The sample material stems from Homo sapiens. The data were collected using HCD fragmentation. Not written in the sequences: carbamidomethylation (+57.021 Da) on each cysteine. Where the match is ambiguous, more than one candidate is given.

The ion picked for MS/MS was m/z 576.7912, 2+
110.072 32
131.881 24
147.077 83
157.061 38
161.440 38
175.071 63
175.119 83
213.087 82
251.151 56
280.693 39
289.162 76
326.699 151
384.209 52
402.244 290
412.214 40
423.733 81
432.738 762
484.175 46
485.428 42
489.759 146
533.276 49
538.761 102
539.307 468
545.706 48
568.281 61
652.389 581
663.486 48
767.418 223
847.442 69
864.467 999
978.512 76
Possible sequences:
#1 SSNPDLHLNR: 99%
Mods: none; Molecular formula: C47H77N17O17; Theoretical neutral mass: 1151.5683 Da; Matched intensity: 91%; Cleavages seen: 9 of 9; Organism: Homo sapiens; Precursor neutral mass: 1151.568 Da
Fragment matches: 110.072: imm. H; 147.077: a2; 157.061: b2-H2O; 175.071: b2; 175.119: y1; 213.087: internal PD; 251.151: internal LH; 289.162: y2; 326.699: y5++; 384.209: y6++; 402.244: y3; 423.733: y7-H2O++; 432.738: y7++; 489.759: y8++; 533.276: y9++; 539.307: y4; 568.281: p-NH3++; 652.389: y5; 767.418: y6; 847.442: y7-NH3; 864.467: y7; 978.512: y8